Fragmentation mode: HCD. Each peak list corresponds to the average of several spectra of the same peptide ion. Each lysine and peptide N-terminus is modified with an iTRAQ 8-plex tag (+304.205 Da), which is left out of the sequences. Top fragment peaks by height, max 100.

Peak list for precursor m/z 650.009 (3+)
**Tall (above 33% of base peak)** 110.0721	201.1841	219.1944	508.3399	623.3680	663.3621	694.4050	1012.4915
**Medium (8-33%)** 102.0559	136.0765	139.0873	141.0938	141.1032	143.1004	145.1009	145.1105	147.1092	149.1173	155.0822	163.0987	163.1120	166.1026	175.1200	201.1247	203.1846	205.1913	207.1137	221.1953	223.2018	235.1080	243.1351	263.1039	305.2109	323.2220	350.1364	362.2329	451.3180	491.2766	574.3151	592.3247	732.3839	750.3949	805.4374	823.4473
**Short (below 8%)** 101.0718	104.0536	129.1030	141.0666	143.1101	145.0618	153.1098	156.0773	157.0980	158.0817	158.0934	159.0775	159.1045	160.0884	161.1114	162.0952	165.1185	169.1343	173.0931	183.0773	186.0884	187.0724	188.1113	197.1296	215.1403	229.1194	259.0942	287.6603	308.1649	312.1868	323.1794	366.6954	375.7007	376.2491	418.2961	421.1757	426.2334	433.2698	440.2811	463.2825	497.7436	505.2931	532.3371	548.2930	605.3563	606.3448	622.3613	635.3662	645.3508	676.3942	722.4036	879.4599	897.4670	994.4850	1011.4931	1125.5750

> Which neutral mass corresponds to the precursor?
1947.005 Da, found by subtracting 1.00728 from the m/z and multiplying the difference by 3.

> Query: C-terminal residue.
Lysine (K).

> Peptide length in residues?
13 residues.

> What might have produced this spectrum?
GETASFDIEAN(deam)GK - 99%

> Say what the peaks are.
1012.4915 b(7); 508.3399 y(2); 623.3680 y(3); 694.4050 y(4); 663.3621 b(4); 750.3949 b(5); 451.3180 y(1); 491.2766 b(2); 732.3839 b(5)-H2O; 592.3247 b(3); 305.2109 cleaved tag; 350.1364 internal SFD; 102.0559 immonium E; 823.4473 y(5); 362.2329 b(1); 574.3151 b(3)-H2O; 805.4374 y(5)-H2O; 645.3508 b(4)-H2O; 897.4670 b(6); 463.2825 a(2); 635.3662 a(4); 994.4850 b(7)-H2O; 312.1868 y(3)++; 879.4599 b(6)-H2O; 1125.5750 b(8); 676.3942 y(4)-H2O; 606.3448 y(3)-NH3; 605.3563 y(3)-H2O; 722.4036 a(5); 421.1757 internal ASFD

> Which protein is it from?
DNA-directed RNA polymerase subunit beta (rpoB, P0A8V2), residues 248 to 260.

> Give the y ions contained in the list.
y1, y2, y3, y4 and y5.

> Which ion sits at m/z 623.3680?
m/z 623.3680 is due to y(3), that is, the last 3 residues (NGK), charge 1+.